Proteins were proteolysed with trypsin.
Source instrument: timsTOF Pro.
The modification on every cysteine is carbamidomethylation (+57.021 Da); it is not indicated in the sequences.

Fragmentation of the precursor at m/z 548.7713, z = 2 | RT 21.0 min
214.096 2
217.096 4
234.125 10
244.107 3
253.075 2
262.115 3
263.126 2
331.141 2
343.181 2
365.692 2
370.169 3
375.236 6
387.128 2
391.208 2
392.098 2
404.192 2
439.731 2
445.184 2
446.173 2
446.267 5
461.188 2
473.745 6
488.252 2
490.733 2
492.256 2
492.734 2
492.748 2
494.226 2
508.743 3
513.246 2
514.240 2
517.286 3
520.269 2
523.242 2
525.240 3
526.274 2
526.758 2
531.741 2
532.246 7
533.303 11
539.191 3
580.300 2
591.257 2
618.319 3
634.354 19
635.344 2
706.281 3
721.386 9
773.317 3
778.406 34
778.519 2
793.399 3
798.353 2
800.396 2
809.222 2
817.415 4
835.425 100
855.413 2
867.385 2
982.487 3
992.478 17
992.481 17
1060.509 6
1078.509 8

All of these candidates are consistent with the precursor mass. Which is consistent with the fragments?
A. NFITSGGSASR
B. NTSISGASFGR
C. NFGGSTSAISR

Answer: C

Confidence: confident
Fragment annotation:
  835.425 y9
  778.406 y8
  634.354 y6
  533.303 y5
  234.125 a2
  721.386 y7
  375.236 y3
  446.267 y4
  817.415 y9-H2O
  982.487 y10
  262.115 b2
  244.107 b2-H2O
  446.173 b5-NH3
  445.184 b5-H2O